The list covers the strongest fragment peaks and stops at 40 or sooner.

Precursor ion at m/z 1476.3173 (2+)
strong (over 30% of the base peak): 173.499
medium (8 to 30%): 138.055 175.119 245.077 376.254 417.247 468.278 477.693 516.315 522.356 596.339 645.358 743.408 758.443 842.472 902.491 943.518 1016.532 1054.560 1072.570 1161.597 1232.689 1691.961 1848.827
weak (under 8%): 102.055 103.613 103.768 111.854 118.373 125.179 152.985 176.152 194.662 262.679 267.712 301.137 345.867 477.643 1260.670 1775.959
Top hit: (tmtpro)-ASGPGLN(deam)TTGVPASLPVEFTIDAK(tmtpro), 55%
Measured neutral mass: 2950.620 Da
Fragment assignments:
- 522.356: y2
- 902.491: b7
- 1161.597: b10
- 376.254: b1
- 1691.961: y13
- 1260.670: b11
- 102.055: E immonium

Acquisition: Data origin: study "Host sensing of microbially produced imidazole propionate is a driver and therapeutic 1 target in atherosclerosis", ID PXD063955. Origin (species): Mus musculus. The peptides result from digestion with trypsin. Measured on Orbitrap Fusion (HCD).